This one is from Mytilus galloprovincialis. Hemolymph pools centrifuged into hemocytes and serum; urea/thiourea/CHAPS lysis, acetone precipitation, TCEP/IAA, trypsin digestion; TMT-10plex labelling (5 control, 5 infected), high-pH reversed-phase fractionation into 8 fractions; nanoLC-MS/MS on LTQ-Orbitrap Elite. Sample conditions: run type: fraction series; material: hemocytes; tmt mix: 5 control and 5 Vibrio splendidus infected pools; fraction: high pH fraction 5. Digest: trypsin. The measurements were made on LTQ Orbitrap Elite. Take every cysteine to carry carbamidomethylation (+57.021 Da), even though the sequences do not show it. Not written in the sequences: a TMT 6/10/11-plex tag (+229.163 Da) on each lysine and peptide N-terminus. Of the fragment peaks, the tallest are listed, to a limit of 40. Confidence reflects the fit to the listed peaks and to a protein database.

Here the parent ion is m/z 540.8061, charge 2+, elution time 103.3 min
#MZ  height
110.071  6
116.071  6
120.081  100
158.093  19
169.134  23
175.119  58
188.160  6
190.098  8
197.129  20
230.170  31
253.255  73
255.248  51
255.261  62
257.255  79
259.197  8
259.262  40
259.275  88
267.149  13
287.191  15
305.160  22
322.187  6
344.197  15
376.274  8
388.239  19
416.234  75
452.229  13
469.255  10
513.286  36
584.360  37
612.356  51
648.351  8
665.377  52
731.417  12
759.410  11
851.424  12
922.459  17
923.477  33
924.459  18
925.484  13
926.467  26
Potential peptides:
  GEPVFFR - very strong
Modifications: only the fixed ones; Molecular formula: C49[13C]4H78N11[15N]O12; Calculated mass: 1079.5967 Da; Precursor mass error: +0.9 ppm; Explained intensity: 51%; Observed mass: 1079.598 Da; Stretches of unproven order: none
Fragment annotation: 175.119 -> y1+; 322.187 -> y2+; 469.255 -> y3+; 665.377 -> y5+; 287.191 -> b1+; 416.234 -> b2+; 513.286 -> b3+; 612.356 -> b4+; 158.093 -> y1-NH3+; 305.160 -> y2-NH3+; 452.229 -> y3-NH3+; 648.351 -> y5-NH3+; 259.197 -> a1+; 388.239 -> a2+; 584.360 -> a4+; 169.134 -> PV-CO internal; 197.129 -> PV internal; 344.197 -> PVF internal; 120.081 -> imm. F; 230.170 -> intact tag